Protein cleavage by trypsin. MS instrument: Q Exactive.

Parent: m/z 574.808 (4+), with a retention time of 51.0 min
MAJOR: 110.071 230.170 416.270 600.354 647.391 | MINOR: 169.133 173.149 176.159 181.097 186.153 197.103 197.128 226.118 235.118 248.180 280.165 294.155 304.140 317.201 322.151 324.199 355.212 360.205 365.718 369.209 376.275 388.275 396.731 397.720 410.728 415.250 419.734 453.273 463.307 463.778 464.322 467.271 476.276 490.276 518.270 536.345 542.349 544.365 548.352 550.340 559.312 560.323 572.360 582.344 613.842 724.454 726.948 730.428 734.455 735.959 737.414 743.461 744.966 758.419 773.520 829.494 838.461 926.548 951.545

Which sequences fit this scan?
[+229.1629]-SVPSHTLPSHPVT[+79.9663]PSSK[+229.1629], 99%

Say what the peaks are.
376.28 → y1+
463.31 → y2+
550.34 → y3+
647.39 → y4+
324.20 → y4++
317.20 → b1+
416.27 → b2+
600.35 → b4+
737.41 → b5+
369.21 → b5++
838.46 → b6+
419.73 → b6++
951.55 → b7+
476.28 → b7++
490.28 → b12+++
730.43 → y5-H3PO4+
365.72 → y5-H3PO4++
829.49 → y6-H3PO4+
415.25 → y6-H3PO4++
926.55 → y7-H3PO4+
463.78 → y7-H3PO4++
582.34 → b4-H2O+
360.21 → b5-H2O++
410.73 → b6-H2O++
467.27 → b7-H2O++
559.31 → b9-H2O++
388.28 → a2+
572.36 → a4+
169.13 → internal-VP-CO
197.13 → internal-VP
235.12 → internal-HP
304.14 → internal-PSH-H2O
322.15 → internal-PSH
518.27 → internal-PSHPV
110.07 → imm H
230.17 → whole tag

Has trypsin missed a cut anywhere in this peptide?
There are none.

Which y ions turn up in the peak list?
y1, y2, y3 and y4.